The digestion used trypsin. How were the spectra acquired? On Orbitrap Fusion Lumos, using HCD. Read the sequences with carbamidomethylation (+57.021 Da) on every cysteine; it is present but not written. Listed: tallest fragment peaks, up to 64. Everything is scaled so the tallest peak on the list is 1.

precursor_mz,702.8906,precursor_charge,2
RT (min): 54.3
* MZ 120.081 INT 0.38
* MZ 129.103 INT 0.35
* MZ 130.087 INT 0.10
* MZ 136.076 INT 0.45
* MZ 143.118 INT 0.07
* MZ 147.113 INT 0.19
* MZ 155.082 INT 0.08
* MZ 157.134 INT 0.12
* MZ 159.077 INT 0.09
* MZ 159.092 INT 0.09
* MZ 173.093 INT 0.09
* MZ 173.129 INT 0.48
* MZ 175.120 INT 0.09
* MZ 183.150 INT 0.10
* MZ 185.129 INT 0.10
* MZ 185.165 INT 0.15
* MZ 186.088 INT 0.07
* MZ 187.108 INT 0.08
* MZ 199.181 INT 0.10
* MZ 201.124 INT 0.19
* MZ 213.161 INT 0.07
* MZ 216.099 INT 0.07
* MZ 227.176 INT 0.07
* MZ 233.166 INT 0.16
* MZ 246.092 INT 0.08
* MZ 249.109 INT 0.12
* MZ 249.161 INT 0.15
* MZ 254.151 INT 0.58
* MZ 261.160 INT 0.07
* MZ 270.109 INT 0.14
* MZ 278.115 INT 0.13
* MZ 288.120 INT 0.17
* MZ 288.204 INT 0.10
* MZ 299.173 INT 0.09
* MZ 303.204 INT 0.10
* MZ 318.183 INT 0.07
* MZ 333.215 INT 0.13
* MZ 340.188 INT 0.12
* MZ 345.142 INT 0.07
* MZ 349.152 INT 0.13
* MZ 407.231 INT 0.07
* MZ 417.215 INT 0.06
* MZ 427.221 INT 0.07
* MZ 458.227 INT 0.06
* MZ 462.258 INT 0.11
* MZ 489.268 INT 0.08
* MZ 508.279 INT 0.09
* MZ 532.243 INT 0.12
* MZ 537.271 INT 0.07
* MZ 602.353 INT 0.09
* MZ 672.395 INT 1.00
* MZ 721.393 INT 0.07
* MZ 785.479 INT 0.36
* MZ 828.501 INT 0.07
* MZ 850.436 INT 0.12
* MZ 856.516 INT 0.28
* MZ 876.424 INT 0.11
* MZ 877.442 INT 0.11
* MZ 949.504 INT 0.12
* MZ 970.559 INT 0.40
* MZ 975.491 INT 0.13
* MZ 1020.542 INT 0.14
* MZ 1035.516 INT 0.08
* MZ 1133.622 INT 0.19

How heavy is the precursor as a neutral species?
That works out to 1403.767 Da: (m/z − 1.00728) × 2.

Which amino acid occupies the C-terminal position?
Lysine, i.e. K.

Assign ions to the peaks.
* 672.395 = y6
* 254.151 = b3-H2O
* 173.129 = internal SL-CO
* 136.076 = imm(Y)
* 970.559 = y9
* 785.479 = y7
* 129.103 = y1-H2O
* 856.516 = y8
* 201.124 = internal SL
* 147.113 = y1
* 1133.622 = y10
* 333.215 = y3
* 349.152 = internal YNA
* 278.115 = internal YN
* 157.134 = internal AL-CO
* 340.188 = internal PIE
* 532.243 = b5-NH3
* 462.258 = y4
* 185.129 = internal AL
* 130.087 = y1-NH3
* 299.173 = internal NAL
* 159.077 = b2
* 187.108 = internal SV
* 186.088 = internal NA
* 427.221 = internal PIES
* 417.215 = b4-H2O

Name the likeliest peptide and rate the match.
{"ASLYNALPIESVK": "99%"}

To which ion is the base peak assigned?
m/z 672.395 is identified as y6, representing the last 6 residues (PIESVK), charge 1+.

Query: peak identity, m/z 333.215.
The identity of the m/z 333.215 peak is y3: the last 3 residues (SVK), charge 1+.

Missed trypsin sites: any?
There are none.

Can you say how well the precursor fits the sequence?
Taking 702.8903 as the calculated m/z, the error equals +0.4 ppm.